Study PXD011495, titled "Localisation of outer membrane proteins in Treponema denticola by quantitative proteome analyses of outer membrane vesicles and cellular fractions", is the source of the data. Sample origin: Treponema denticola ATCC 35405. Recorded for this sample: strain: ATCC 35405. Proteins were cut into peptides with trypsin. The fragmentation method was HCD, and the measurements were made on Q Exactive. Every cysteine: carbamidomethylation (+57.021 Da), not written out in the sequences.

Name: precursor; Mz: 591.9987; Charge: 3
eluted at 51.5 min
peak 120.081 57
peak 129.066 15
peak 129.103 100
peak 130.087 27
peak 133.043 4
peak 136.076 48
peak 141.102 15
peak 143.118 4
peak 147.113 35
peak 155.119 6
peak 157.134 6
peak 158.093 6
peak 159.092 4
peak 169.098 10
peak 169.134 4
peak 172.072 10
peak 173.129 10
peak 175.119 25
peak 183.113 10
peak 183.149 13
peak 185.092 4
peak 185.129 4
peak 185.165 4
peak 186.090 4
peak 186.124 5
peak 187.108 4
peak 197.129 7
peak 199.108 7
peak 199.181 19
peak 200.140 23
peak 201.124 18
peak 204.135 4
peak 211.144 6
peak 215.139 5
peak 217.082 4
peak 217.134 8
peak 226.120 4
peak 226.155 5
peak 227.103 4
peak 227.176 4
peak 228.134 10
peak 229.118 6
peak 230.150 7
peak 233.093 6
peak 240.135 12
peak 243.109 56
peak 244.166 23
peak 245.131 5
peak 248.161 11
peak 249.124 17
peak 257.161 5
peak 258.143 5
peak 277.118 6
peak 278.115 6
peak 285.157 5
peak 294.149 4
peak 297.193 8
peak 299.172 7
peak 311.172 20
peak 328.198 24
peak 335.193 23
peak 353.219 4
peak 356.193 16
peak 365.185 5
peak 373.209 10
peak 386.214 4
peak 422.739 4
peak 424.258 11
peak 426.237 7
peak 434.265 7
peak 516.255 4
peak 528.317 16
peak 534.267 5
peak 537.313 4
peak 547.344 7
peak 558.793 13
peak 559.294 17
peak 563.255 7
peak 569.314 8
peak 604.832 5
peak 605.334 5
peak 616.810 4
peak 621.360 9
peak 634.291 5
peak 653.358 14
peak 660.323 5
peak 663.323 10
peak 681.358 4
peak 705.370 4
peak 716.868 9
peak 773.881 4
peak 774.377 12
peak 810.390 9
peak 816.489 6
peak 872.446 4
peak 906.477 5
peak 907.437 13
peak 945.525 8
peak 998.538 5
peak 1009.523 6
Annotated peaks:
mz,ion
147.113,y1 +K
248.161,y2 +T
335.193,y3 +S
434.265,y4 +V
547.344,y5 +L
1009.523,y9
569.314,y10++ +K
604.832,y11++ +A
653.358,y12++ +P
129.066,b2 +AG
243.109,b3 +N
356.193,b4 +I
129.103,y1-H2O
130.087,y1-NH3
230.150,y2-H2O
159.092,y3-H2O++
816.489,y8-CH4SO
945.525,y9-CH4SO
537.313,y10-CH4SO++
621.360,y12-CH4SO++
328.198,a4
285.157,GNI internal
297.193,PAK internal
426.237,PAKE internal
605.334,y11++ isotope
Possible peptides:
- AGNIIPAKEM(+15.99)SVLVSTK [99%]
Molecular formula: C77H136N20O25S
Theoretical neutral mass: 1772.9706 Da
Matched intensity: 38%
Observed mass: 1772.974 Da
Order not shown by the fragments: A1-G2, E9-V12
Probable second peptide in the scan: YNPFNYPNR (2+), giving y1 175.119, b2 278.115, y3 386.214, y5 663.323, y6 810.390, y7 907.437